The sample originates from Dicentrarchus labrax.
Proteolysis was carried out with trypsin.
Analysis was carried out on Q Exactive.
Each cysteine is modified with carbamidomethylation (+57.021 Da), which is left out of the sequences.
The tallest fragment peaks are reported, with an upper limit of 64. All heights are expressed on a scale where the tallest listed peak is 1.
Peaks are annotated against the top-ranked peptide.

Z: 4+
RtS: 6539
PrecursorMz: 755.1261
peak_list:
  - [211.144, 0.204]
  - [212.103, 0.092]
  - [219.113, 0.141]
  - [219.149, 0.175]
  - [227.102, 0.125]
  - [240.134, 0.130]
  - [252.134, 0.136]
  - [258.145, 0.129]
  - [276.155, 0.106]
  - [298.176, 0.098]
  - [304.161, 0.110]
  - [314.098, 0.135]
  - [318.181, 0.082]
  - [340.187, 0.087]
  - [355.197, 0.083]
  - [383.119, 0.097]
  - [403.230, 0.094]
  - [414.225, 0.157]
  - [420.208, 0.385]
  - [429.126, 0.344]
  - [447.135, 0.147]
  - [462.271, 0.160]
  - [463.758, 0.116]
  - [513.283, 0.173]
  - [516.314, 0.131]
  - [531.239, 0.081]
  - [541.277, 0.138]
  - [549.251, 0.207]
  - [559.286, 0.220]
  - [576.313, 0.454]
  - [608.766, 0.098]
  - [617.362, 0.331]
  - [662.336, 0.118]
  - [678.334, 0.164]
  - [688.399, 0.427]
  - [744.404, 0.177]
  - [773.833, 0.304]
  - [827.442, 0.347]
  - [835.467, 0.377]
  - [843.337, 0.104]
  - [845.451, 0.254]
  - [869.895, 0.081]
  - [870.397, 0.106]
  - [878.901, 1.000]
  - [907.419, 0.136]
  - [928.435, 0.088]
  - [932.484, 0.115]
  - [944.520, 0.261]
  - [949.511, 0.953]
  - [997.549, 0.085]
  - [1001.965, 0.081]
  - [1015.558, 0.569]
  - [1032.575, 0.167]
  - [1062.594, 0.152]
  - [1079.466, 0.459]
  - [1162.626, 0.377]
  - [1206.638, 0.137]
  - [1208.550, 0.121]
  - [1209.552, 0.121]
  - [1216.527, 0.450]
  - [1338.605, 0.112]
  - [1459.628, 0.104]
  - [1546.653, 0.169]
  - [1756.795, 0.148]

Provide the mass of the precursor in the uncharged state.
It comes to 3016.475 Da, via (m/z − 1.00728) × 4.

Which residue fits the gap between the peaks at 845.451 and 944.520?
The spacing of 99.069 matches valine (V), whose residue mass is 99.068.

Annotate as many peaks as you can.
276.155  y2
420.208  y4
549.251  y5
662.336  y6
907.419  y8
1079.466  y10
1216.527  y11
608.766  y11^2
1459.628  y13
1546.653  y14
773.833  y14^2
1756.795  y16
878.901  y16^2
928.435  y17^2
1001.965  y18^2
462.271  b4
576.313  b5
744.404  b7
845.451  b8
944.520  b9
1015.558  b10
1162.626  b11
258.145  y2-H2O
531.239  y5-H2O
869.895  y16-H2O^2
559.286  b5-NH3
827.442  b8-H2O
414.225  b8-H2O^2
463.758  b9-H2O^2
997.549  b10-H2O
211.144  int(PI)
212.103  int(NP)
219.113  int(AF)
298.176  int(PIS)
318.181  int(VAF)
355.197  int(PISG)
541.277  int(PISGW)
678.334  int(PISGWH)
870.397  y16-H2O^2 isotope

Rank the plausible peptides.
KIGYNPATVAFVPISGWHGDNMLEGSEK (firm, 98%)

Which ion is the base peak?
mz=878.901; ion=y16^2; description=the last 16 residues (PISGWHGDNMLEGSEK), charge 2+

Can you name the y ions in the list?
y2, y4, y5, y6, y8, y10, y11, y13, y14, y16, y17 and y18.

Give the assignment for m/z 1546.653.
m/z 1546.653 is labelled y14, which refers to the last 14 residues (SGWHGDNMLEGSEK), charge 1+.

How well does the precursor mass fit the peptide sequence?
We calculate m/z 755.1261, so the error is 0.0 ppm.